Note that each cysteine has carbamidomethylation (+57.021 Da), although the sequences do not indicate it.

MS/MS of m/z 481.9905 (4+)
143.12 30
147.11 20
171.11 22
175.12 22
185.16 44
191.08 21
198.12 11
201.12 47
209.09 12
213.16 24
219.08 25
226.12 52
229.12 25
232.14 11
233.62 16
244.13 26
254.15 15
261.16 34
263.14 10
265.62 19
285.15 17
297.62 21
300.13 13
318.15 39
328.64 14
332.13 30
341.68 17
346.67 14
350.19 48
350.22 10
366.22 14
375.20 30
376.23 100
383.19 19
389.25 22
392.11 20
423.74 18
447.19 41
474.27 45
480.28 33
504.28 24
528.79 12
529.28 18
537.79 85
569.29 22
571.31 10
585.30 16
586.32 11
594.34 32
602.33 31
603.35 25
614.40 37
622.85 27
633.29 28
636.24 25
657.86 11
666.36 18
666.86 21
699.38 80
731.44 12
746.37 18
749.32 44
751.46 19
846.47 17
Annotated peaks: {"y(1)": 147.11, "y(2)": 261.16, "y(3)": 389.25, "y(4)": 504.28, "y(5)": 603.35, "y(6)": 731.44, "y(6)++": 366.22, "y(7)": 846.47, "y(7)++": 423.74, "y(8)++": 480.28, "y(9)++": 537.79, "y(10)++": 594.34, "y(11)++": 622.85, "y(12)++": 666.36, "b(2)": 219.08, "b(3)": 318.15, "b(4)": 447.19, "y(2)-NH3": 244.13, "y(5)-NH3": 586.32, "y(9)-H2O++": 528.79, "y(9)-NH3++": 529.28, "b(3)-CH4SO": 254.15, "b(4)-CH4SO": 383.19, "a(2)": 191.08, "y(12)++ iso1": 666.86}
Interpretation: M(+15.99)AVEM(+15.99)SGLDLDKVDKNK, probability 0.99
Mass error: +2.5 ppm | Protein's organism: Acetivibrio thermocellus | Observed mass: 1923.933 Da

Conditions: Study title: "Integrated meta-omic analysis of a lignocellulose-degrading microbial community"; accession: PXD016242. For digestion, trypsin was used. Fragmentation: HCD; instrument: Q Exactive.